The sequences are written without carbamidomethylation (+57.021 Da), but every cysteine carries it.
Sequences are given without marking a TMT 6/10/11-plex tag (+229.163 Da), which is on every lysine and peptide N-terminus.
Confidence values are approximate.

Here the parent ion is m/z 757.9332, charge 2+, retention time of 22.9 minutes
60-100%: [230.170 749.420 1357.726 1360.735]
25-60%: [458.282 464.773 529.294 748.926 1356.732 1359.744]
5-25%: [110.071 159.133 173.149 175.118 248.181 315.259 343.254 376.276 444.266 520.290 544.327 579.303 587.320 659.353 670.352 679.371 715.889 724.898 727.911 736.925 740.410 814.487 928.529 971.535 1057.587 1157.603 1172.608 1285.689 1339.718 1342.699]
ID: LDELRDE(-18.01)GK, 0.85
Formula: C60[13C]8H113N15[15N]2O21; Matched intensity: 47%; Bonds covered: 6 of 8; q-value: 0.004; Organism: Homo sapiens; Precursor neutral mass: 1513.852 Da; Order taken from the database: L4-R5, E7-G8
Annotation: 749.420 = precursor-NH3++, 230.170 = tag ion, 529.294 = y7++, 748.926 = precursor-H2O++, 458.282 = b2+, 464.773 = y6++, 544.327 = y3+, 659.353 = y4+, 587.320 = b3+, 1057.587 = y7+, 928.529 = y6+, 1172.608 = y8+, 343.254 = b1+, 376.276 = y1+, 971.535 = b6+, 520.290 = y7-H2O++, 315.259 = a1+

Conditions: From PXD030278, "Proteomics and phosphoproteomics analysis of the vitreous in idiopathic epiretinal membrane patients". The sample analysed here came from Homo sapiens. Experimental condition: material: vitreous humor. The digestion used trypsin. The fragmentation method was HCD, and the measurements were made on Orbitrap Exploris 480.